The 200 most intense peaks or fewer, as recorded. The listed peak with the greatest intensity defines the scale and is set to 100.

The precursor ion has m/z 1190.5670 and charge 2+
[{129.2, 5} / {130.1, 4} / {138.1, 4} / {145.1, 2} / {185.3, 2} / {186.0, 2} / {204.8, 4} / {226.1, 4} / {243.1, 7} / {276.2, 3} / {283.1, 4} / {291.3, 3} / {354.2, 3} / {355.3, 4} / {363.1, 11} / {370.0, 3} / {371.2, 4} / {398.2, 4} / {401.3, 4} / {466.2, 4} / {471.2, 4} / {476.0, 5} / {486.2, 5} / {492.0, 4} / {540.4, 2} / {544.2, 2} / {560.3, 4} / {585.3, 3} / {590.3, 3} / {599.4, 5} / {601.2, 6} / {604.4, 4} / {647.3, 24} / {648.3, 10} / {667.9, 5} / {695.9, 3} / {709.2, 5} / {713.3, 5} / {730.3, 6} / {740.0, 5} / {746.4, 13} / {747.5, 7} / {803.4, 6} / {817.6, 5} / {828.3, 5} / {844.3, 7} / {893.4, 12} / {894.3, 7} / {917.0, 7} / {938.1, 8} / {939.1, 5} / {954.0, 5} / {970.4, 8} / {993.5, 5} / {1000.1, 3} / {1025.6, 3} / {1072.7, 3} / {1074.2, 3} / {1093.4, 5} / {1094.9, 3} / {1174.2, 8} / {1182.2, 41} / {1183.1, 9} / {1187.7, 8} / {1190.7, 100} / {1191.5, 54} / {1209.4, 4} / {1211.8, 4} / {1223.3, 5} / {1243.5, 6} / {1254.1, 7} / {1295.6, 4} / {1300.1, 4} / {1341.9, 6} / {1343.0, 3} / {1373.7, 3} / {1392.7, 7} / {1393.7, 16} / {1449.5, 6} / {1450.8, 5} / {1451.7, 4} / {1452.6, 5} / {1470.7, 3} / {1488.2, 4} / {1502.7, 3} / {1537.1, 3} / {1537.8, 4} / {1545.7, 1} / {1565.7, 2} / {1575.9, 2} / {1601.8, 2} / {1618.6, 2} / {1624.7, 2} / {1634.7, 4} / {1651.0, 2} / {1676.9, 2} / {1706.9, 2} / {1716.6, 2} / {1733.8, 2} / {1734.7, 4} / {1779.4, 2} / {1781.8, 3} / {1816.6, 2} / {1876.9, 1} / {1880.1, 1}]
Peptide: NKENDENSGPTTTVFVGNISEK
Certainty: 99%
Modifications: none | Elemental formula: C99H158N28O40 | Calculated mass: 2379.1190 Da | Mass error: +0.2 ppm | Share of listed intensity explained: 22% | Bond coverage: 13 of 21 | Precursor neutral mass: 2379.119 Da
Ion assignments: 226.1 = b2-NH3, 243.1 = b2, 276.2 = y2, 354.2 = b3-H2O, 363.1 = y3, 486.2 = b4, 590.3 = y5, 601.2 = b5, 647.3 = y6, 713.3 = b6-NH3, 730.3 = b6, 746.4 = y7, 747.5 = y7 iso1, 844.3 = b7, 893.4 = y8, 894.3 = y8 iso1, 970.4 = b9-H2O, 1295.6 = y12, 1392.7 = y13, 1634.7 = b15, 1716.6 = b16-NH3, 1733.8 = b16

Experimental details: Sampled organism(s): Xenopus laevis. Enzyme: trypsin. How were the spectra acquired? On Orbitrap Fusion, using HCD. Low-resolution MS/MS; allow 0.5 m/z on fragment masses.